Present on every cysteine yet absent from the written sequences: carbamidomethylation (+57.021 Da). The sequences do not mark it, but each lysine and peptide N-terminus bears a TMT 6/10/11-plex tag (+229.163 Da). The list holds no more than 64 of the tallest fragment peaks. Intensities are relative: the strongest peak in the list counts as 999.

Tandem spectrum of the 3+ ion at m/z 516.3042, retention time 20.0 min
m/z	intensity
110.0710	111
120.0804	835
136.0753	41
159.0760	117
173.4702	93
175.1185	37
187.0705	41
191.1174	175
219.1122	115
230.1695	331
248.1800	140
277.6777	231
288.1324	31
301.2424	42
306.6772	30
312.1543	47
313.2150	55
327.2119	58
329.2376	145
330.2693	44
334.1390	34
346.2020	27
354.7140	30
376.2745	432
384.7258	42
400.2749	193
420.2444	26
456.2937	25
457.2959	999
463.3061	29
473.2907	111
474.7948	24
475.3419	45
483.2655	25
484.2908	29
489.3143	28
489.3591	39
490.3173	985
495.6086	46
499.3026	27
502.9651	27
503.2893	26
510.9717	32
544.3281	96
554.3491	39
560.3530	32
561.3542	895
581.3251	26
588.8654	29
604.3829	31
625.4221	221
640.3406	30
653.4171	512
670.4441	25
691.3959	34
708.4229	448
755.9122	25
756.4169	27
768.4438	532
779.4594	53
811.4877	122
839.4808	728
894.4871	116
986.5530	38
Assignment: VAGPVN[Deamidated]AFANK (99%)
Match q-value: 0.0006
Measured neutral mass: 1545.891 Da
Residues whose order the peaks leave open: none
Peaks accounted for:
110.0710	111	n/a
120.0804	835	F immonium
136.0753	41	n/a
159.0760	117	int N[Deamidated]A-CO
173.4702	93	n/a
175.1185	37	n/a
187.0705	41	int N[Deamidated]A
191.1174	175	int AF-CO
219.1122	115	int AF
230.1695	331	cleaved tag
248.1800	140	n/a
277.6777	231	n/a
288.1324	31	n/a
301.2424	42	a1
306.6772	30	n/a
312.1543	47	int PVN[Deamidated]
313.2150	55	n/a
327.2119	58	n/a
329.2376	145	b1
330.2693	44	n/a
334.1390	34	int N[Deamidated]AF
346.2020	27	y4-NH3++
354.7140	30	y4++
376.2745	432	y1
384.7258	42	n/a
400.2749	193	b2
420.2444	26	n/a
456.2937	25	n/a
457.2959	999	b3
463.3061	29	n/a
473.2907	111	y2-NH3
474.7948	24	n/a
475.3419	45	n/a
483.2655	25	n/a
484.2908	29	n/a
489.3143	28	n/a
489.3591	39	n/a
490.3173	985	y2
495.6086	46	n/a
499.3026	27	n/a
502.9651	27	n/a
503.2893	26	n/a
510.9717	32	n/a
544.3281	96	y3-NH3
554.3491	39	b4
560.3530	32	n/a
561.3542	895	y3
581.3251	26	n/a
588.8654	29	n/a
604.3829	31	n/a
625.4221	221	a5
640.3406	30	n/a
653.4171	512	b5
670.4441	25	n/a
691.3959	34	y4-NH3
708.4229	448	y4
755.9122	25	n/a
756.4169	27	n/a
768.4438	532	b6
779.4594	53	y5
811.4877	122	a7
839.4808	728	b7
894.4871	116	y6
986.5530	38	b8

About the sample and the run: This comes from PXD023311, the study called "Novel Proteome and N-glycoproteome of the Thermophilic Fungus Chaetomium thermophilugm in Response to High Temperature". The sample material stems from Thermochaetoides thermophila. Sample details: strain: CGMCC 3.17990; material: mycelium; medium: CCM medium; time: 3 days growth; temperature: 30, 50 and 55 °C mixed in one TMT set; fraction: 7. The peptides result from digestion with trypsin. Peptides were fragmented with HCD and the spectra were recorded on Q Exactive Plus.